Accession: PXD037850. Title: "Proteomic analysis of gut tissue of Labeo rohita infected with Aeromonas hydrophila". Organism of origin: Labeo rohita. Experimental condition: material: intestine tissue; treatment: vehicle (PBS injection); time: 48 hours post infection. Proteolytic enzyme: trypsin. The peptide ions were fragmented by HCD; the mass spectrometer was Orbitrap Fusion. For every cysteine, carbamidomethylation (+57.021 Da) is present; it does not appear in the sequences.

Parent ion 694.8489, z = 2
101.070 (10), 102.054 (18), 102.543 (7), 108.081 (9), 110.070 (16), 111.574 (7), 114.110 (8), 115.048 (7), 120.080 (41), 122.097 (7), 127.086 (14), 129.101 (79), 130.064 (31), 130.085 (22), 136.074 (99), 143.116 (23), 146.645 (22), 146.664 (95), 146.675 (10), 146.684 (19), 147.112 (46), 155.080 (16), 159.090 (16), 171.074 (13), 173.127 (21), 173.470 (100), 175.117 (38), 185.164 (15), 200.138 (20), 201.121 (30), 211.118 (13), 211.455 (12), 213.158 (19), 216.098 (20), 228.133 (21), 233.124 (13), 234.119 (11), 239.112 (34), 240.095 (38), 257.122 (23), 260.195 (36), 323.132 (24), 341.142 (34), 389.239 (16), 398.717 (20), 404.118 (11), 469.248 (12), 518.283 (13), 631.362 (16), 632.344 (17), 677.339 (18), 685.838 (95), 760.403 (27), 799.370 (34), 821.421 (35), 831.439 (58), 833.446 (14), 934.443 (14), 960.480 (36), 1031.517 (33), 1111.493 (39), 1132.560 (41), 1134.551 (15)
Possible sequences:
- QQTAEAELEELK 99%
PTMs: none; Calculated mass: 1387.6831 Da; Share of listed intensity explained: 39%; Backbone bonds with an ion: 10 of 11; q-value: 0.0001; Protein: Troponin cardiac muscle isoforms-like protein (ROHU_001063, A0A498P2N6); Residues: 395-406; Protein's organism: Labeo rohita; Stretches of unproven order: none
Fragment annotation: y1 +K at 147.112; y2 +L at 260.195; y3 +E at 389.239; y4 +E at 518.283; y5 +L at 631.362; y6 +E at 760.403; y7 +A at 831.439; y8 +E at 960.480; y9 +A at 1031.517; y10 +T at 1132.560; b2 +QQ at 257.122; y1-H2O at 129.101; y1-NH3 at 130.085; b2-H2O at 239.112; b2-NH3 at 240.095; b3-NH3 at 341.142; a1 at 101.070; precursor-H2O^2 at 685.838; imm(E) at 102.054